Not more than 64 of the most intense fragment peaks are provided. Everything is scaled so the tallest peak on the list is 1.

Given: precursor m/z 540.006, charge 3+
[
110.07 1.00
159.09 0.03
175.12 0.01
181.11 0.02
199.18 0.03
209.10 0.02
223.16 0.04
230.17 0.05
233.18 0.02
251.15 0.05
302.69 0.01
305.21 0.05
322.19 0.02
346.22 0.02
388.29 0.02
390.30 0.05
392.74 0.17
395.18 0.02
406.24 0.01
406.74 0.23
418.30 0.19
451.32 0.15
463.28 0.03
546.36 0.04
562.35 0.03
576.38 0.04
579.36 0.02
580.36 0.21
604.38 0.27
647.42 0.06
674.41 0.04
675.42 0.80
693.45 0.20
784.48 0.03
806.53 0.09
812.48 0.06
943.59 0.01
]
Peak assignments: 451.32 [y1 +K(tmtpro)], 580.36 [y2 +E], 693.45 [y3 +I], 806.53 [y4 +L], 943.59 [y5 +H], 418.30 [b1 +(tmtpro)-L], 604.38 [b2 +W], 675.42 [b3 +A], 812.48 [b4 +H], 406.74 [b4^2], 463.28 [b5^2 +L], 562.35 [y2-H2O], 390.30 [a1], 576.38 [a2], 647.42 [a3], 784.48 [a4], 181.11 [internal AH-CO], 209.10 [internal AH], 223.16 [internal HL-CO], 251.15 [internal HL], 322.19 [internal AHL], 395.18 [internal WAH], 110.07 [imm. H], 159.09 [imm. W], 305.21 [tag ion]
Likeliest peptide: (tmtpro)-LWAHLIEK(tmtpro)
Confidence: firm, 99%
Other possibilities: nothing close
PTMs: a TMTpro tag on the N-terminus and a TMTpro tag on K8
Theoretical neutral mass: 1616.9899 Da
Share of listed intensity explained: 89%
Bonds covered: 7 of 7
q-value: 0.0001
Order not shown by the fragments: none

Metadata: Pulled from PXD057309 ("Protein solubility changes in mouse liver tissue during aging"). In terms of species, the sample is from Mus musculus. Recorded for this sample: run type: fraction series; material: liver; fraction: 15. Proteolysis was carried out with trypsin. The mass spectrometer used was Orbitrap Exploris 480, with HCD as the fragmentation method.